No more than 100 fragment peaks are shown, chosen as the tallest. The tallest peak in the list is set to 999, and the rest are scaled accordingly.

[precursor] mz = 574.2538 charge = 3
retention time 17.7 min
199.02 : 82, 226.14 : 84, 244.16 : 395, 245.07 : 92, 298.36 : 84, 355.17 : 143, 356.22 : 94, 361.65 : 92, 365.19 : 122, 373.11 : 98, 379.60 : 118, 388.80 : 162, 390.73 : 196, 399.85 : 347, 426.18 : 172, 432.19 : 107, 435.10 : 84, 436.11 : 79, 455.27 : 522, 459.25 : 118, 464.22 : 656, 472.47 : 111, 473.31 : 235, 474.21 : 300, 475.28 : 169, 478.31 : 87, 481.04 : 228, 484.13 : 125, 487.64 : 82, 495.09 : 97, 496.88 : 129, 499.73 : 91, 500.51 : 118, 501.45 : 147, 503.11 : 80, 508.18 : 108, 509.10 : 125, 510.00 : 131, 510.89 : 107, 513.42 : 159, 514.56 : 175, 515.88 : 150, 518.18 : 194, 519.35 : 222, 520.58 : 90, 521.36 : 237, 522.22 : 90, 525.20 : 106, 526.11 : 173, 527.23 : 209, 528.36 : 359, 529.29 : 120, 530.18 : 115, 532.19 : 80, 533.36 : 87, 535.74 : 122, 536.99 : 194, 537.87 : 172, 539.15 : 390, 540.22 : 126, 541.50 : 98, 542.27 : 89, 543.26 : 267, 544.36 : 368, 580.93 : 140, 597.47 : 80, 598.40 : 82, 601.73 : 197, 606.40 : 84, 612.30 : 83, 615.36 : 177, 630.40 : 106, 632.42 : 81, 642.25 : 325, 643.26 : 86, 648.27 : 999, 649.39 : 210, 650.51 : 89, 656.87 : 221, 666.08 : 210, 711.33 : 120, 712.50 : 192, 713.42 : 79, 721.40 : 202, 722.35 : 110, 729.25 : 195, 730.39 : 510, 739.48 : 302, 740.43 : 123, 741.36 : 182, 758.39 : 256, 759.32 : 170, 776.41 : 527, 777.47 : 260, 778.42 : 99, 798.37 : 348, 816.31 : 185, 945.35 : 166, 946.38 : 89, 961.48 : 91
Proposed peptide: PAEQTDSSEQSSTEPK (99%)
Modified residues: none
Chemical formula: C68H109N19O33
Error: -2.3 ppm
Matched intensity: 44%
Order not fixed by the main ion series: P1-E3, P15-K16
What each peak is: y2-H2O 226.14, y2 244.16, y3-H2O 355.17, y3 373.11, b8-H2O++ 399.85, b4 426.18, b9-H2O++ 464.22, b9++ 473.31, y4 474.21, y9++ 496.88, b5 527.23, b10-H2O++ 528.36, y10-NH3++ 532.19, y5-H2O 543.26, b11++ 580.93, b6 642.25, b6 iso1 643.26, y6 648.27, y6 iso1 649.39, b7-H2O 711.33, y13++ 712.50, b7 729.25, b14-H2O++ 730.39, b14++ 739.48, y7-H2O 758.39, y7 776.41, y7 iso1 777.47, b8 816.31, b9 945.35, b9 iso1 946.38

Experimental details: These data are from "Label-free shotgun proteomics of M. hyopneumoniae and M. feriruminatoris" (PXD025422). Species listed for the study: Mesomycoplasma hyopneumoniae 232 and Mycoplasma feriruminatoris. Sample conditions: strain: 232; material: cells; medium: Hayflick medium without glucose with 0.5% sodium pyruvate; time: 48 h growth. Digested with trypsin. How were the spectra acquired? On LTQ Orbitrap Velos, using CID. The fragment scans are low resolution (about ±0.5 m/z).